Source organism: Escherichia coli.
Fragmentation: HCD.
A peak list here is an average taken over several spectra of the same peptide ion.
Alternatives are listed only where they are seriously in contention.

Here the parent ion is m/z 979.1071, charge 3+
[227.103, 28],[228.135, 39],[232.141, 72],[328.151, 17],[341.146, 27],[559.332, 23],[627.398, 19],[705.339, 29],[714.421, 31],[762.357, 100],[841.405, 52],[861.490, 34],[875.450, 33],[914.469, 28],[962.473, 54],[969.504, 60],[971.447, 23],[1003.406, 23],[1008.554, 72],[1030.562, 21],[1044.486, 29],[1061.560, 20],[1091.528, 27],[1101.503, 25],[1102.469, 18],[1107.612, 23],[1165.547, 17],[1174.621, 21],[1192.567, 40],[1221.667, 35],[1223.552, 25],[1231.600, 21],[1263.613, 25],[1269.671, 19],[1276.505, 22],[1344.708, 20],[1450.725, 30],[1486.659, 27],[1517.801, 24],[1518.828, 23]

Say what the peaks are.
762.357: y8; 232.141: y2; 962.473: y10; 1192.567: y12; 228.135: IGG internal; 875.450: y9; 705.339: y7; 1044.486: y20++; 1486.659: b13; 1091.528: y11; 1263.613: y13; 1276.505: b11; 1165.547: y22++; 328.151: b3

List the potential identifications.
TPEYDELFSGDPIWATESIGGMGLDGR with a sodium ion in place of a proton (+21.982 Da) (unlocalised)
Assignment confidence: 99%

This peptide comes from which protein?
Formate acetyltransferase 1 (pflB, P09373), residues 321 to 347.

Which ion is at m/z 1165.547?
That peak, m/z 1165.547, is y22++: the last 22 residues (ELFSGDPIWATESIGGMGLDGR), charge 2+.

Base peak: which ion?
The peak at m/z 762.357 is assigned to y8, which represents the last 8 residues (GGMGLDGR), charge 1+.